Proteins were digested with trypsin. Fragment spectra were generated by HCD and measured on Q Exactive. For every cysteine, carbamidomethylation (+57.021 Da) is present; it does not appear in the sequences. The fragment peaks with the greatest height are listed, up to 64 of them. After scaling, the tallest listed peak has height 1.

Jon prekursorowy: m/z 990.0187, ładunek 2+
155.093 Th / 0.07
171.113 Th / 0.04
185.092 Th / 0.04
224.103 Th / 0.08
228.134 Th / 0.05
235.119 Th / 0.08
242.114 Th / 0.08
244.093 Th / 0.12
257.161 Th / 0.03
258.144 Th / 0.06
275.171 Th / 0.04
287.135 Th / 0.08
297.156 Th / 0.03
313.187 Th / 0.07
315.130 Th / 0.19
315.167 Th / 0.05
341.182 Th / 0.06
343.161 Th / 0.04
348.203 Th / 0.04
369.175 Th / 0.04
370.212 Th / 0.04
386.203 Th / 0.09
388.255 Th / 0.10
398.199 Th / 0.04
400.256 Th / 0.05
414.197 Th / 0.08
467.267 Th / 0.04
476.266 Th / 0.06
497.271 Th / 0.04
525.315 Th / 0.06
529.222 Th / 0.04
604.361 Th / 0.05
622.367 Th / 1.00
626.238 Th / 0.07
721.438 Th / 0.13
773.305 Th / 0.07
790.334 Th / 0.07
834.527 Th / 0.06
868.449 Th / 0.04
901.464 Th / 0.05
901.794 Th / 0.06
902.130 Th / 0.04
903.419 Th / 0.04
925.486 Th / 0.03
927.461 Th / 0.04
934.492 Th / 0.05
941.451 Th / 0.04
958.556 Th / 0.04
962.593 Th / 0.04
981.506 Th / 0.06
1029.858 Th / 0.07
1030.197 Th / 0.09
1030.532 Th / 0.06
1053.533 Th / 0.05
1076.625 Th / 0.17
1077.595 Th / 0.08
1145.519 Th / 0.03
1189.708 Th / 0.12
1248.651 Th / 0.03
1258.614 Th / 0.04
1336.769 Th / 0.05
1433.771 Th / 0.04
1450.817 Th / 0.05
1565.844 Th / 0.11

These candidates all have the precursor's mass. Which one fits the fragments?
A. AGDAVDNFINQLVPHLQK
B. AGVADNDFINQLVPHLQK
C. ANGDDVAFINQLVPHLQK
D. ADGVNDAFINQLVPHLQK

Answer: A

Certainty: 0.99
Interpreted peaks: y2 275.171; y3 388.255; y4 525.315; y5 622.367; y6 721.438; y7 834.527; y8 962.593; y9 1076.625; y10 1189.708; y11 1336.769; y12 1450.817; y13 1565.844; b3 244.093; b4 315.130; b5 414.197; b6 529.222; b8 790.334; b9 903.419; b11 1145.519; b12 1258.614; y2-H2O 257.161; y2-NH3 258.144; y12-NH3 1433.771; b7-NH3 626.238; b8-NH3 773.305; a4 287.135; a5 386.203; precursor-NH3 2+ 981.506; int. AV 171.113; int. IN 228.134; int. PH 235.119; int. GDAV 343.161; int. PHL 348.203